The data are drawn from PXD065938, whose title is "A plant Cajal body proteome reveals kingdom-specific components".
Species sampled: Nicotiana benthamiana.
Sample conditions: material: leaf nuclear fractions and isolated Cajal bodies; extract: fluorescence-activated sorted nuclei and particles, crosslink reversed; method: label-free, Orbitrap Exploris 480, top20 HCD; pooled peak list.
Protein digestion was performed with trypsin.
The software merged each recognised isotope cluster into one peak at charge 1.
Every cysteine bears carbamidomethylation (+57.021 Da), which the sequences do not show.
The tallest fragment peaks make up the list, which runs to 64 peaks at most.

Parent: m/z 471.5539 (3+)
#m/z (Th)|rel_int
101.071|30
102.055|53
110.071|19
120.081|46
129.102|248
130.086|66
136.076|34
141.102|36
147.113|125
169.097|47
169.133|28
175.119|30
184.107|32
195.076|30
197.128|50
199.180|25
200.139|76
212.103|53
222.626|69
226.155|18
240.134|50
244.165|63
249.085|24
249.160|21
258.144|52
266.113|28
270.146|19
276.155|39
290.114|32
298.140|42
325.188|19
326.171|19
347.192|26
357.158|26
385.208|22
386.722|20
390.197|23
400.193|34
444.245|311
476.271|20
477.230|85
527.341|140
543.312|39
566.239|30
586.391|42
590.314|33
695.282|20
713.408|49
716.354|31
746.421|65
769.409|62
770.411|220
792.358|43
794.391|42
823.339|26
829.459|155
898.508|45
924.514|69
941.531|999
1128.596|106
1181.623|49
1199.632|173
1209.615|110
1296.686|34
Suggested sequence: FRDM[Oxidation]EQLSGGEK (prob. 90%)
Chemical formula: C58H93N17O22S | Monoisotopic mass: 1411.6402 Da | Mass error: -0.2 ppm | Explained intensity: 19% | Bond coverage: 7 of 11 | Residues whose order the peaks leave open: F1-M4
Peaks accounted for: 101.071 [Imm-Q], 102.055 [Imm-E], 120.081 [Imm-F], 129.102 [y1-H2O], 130.086 [y1-NH3], 147.113 [y1], 258.144 [y2-H2O], 276.155 [y2], 390.197 [y4], 477.230 [y5], 566.239 [b4], 590.314 [y6], 695.282 [b5], 823.339 [b6]